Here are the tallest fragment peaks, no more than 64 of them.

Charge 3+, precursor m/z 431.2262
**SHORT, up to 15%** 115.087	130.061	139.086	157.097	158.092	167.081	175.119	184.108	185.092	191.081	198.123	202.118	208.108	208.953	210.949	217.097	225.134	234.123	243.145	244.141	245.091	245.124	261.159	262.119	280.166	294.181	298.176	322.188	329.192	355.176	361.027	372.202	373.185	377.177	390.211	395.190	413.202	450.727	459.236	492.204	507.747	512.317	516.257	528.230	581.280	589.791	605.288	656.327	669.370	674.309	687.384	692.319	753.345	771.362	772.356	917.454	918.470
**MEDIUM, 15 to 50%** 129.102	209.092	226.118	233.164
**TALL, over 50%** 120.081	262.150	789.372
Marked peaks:
120.081 → imm. F
157.097 → internal PS-28
158.092 → y1-17
167.081 → internal PS-18
175.119 → y1
185.092 → internal PS
233.164 → a2
234.123 → internal FN-28
243.145 → internal NK
244.141 → y2-18
245.124 → y2-17
261.159 → b2
262.119 → internal FN
262.150 → y2
280.166 → internal PSI-18
298.176 → internal PSI
377.177 → y3
390.211 → internal FNK
395.190 → y7^2
413.202 → internal PSID
450.727 → y8-17^2
459.236 → y8^2
492.204 → y4
507.747 → y9-17^2
516.257 → y9^2
528.230 → internal PSIDD
581.280 → y10-17^2
589.791 → y10^2
605.288 → y5
669.370 → b6-18
674.309 → y6-18
687.384 → b6
692.319 → y6
771.362 → y7-18
789.372 → y7
Assignment: LFNKPSIDDSR [99%]
Molecular formula: C56H90N16O19
Error: -0.0 ppm
Cleavages seen: 10 of 10
From protein: Putative ankyrin repeat domain-containing protein 26-like protein (ANKRD26P1, Q6NSI1)
Species: Homo sapiens
Measured neutral mass: 1290.657 Da
Residues the ladder does not order: none

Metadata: The sample was prepared from Homo sapiens. The proteins had been digested by trypsin. Fragmentation technique: HCD.